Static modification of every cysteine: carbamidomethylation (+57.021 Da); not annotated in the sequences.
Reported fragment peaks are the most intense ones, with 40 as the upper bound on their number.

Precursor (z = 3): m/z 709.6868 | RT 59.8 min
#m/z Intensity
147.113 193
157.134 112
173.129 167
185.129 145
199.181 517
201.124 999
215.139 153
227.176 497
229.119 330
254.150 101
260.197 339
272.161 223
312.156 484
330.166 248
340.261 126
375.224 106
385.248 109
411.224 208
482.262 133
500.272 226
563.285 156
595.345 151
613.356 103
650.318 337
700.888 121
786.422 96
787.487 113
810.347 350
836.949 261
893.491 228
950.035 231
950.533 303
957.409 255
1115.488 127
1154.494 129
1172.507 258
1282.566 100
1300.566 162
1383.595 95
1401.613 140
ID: DLTVAIITGAGGTFCSGMDLK (confident)
Modifications: only the fixed ones | Formula: C91H151N23O31S2 | Calculated mass: 2126.0388 Da | Precursor mass error: -0.1 ppm | Backbone bonds with an ion: 15 of 20 | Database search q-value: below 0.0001 | Protein match: Enoyl-CoA hydratase (FRAAL3799, Q0RJ70) | Location: 47-67 | Precursor neutral mass: 2126.039 Da
Identified fragments: 147.113: y1, 157.134: AI-CO internal, 185.129: AI internal, 199.181: II-CO internal, 201.124: a2, 215.139: LT internal, 227.176: II internal, 229.119: b2, 254.150: TVA-H2O internal, 260.197: y2, 272.161: TVA internal, 312.156: b3-H2O, 330.166: b3, 375.224: y3, 385.248: LTVA internal, 411.224: b4-H2O, 482.262: b5-H2O, 500.272: b5, 563.285: y5, 595.345: b6-H2O, 613.356: b6, 650.318: y6, 810.347: y7, 957.409: y8, 1115.488: y10, 1154.494: y11-H2O, 1172.507: y11, 1282.566: y13-H2O, 1300.566: y13, 1383.595: y14-H2O, 1401.613: y14

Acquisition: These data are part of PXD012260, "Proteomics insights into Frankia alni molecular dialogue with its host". The sample originates from Frankia alni ACN14a. Recorded for this sample: strain: ACN14a. Protein cleavage by trypsin. Spectra from Q Exactive.